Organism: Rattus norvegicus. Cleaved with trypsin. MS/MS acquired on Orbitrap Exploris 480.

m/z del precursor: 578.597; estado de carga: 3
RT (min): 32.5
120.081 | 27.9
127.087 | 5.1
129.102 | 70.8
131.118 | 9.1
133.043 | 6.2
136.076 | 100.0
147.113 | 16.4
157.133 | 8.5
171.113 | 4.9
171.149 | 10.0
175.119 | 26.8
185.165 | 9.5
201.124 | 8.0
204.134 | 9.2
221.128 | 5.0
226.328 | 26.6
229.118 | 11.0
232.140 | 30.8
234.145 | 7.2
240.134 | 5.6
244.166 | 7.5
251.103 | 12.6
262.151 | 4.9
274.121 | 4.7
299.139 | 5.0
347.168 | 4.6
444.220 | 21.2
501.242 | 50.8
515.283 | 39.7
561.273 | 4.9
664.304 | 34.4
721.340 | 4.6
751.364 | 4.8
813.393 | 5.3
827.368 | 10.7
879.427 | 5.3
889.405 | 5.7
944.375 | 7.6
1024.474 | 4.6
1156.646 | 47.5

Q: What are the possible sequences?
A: FTKENEGTYYGPDGR [99%]

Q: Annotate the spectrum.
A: 175.119 is y1 | 232.140 is y2 | 347.168 is y3 | 444.220 is y4 | 501.242 is y5 | 664.304 is y6 | 827.368 is y7 | 889.405 is b8-H2O | 221.128 is a2 | 120.081 is F immonium | 136.076 is Y immonium